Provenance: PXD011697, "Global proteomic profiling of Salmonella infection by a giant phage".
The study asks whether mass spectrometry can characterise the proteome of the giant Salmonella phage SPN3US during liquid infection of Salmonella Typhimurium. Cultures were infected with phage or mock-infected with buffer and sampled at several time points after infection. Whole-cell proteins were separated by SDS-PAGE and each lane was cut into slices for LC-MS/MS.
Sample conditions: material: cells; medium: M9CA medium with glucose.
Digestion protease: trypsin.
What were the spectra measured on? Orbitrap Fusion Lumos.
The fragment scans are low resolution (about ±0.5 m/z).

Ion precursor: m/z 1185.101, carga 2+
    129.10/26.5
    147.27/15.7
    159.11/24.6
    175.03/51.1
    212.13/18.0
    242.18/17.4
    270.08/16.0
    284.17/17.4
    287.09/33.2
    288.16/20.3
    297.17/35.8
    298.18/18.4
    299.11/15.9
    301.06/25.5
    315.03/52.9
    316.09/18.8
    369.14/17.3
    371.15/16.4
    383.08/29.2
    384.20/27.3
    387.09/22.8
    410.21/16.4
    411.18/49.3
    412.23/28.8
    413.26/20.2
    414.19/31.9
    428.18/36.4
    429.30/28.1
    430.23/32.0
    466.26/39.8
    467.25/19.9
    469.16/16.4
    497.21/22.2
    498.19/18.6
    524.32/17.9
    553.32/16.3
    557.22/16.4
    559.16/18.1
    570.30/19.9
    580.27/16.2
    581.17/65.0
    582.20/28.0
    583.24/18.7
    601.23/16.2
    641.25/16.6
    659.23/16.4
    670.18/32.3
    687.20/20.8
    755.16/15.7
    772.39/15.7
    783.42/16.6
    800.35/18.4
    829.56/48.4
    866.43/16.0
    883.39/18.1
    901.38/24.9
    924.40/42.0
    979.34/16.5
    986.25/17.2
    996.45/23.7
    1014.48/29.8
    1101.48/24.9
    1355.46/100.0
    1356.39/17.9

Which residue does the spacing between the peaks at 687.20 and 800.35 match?
Gap 113.15: leucine or isoleucine (L/I), residue mass 113.08.

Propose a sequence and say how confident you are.
1. KEENWLTLPGNYPAYYAAIR: 99%

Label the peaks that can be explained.
175.03 y1+
288.16 y2+
430.23 y4+
924.40 y8+
601.23 y10++
1355.46 y12+
387.09 b3+
687.20 b5+
800.35 b6+
901.38 b7+
1014.48 b8+
270.08 y2-H2O+
369.14 b3-H2O+
670.18 b5-NH3+
783.42 b6-NH3+
883.39 b7-H2O+
996.45 b8-H2O+
659.23 a5+
159.11 immonium W
1356.39 y12+ isotope

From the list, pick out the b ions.
b3, b5, b6, b7 and b8.

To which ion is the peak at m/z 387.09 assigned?
For m/z 387.09, the assignment is b3+: the first 3 residues (KEE), charge 1+.

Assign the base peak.
m/z 1355.46 is y12+: the last 12 residues (PGNYPAYYAAIR), charge 1+.